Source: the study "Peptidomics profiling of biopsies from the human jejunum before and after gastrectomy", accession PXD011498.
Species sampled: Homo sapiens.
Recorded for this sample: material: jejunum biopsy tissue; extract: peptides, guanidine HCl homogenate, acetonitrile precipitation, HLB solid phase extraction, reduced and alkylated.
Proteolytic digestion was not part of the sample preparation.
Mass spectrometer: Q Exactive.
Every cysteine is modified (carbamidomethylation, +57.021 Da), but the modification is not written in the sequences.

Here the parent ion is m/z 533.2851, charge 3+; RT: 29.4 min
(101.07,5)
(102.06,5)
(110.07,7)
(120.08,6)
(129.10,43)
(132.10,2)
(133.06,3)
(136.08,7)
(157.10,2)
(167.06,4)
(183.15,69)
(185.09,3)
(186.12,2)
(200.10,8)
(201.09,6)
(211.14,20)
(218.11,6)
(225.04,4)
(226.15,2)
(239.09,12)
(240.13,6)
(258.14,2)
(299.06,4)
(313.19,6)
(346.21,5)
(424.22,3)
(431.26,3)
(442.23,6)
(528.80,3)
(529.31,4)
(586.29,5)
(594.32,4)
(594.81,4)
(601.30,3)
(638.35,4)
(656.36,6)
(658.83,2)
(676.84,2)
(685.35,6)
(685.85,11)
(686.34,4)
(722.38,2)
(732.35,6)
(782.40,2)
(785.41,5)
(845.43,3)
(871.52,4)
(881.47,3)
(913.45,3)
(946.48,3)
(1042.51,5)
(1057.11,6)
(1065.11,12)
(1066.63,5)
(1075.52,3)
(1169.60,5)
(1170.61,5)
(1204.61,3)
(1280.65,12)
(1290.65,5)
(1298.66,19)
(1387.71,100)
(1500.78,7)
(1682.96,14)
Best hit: PLPSKETIEQEKQA (confidence 99%)
Elemental formula: C69H116N18O25
Monoisotopic mass: 1596.8359 Da
Mass error: -1.5 ppm
Explained intensity: 56%
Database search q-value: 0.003
Protein match: Thymosin beta-4 (TMSB4X, P62328)
Protein positions: 28-41
Precursor neutral mass: 1596.833 Da
Labelled peaks:
218.11: y2
346.21: y3
732.35: y6
845.43: y7
946.48: y8
1075.52: y9
1290.65: y11
1387.71: y12
1500.78: y13
211.14: b2
200.10: y2-18
201.09: y2-17
685.35: y12-18(2+)
685.85: y12-17(2+)
183.15: a2
157.10: internal PS-28
185.09: internal PS
240.13: internal KE-18
258.14: internal KE
313.19: internal PSK
442.23: internal PSKE
656.36: internal PSKETI
101.07: immonium Q
102.06: immonium E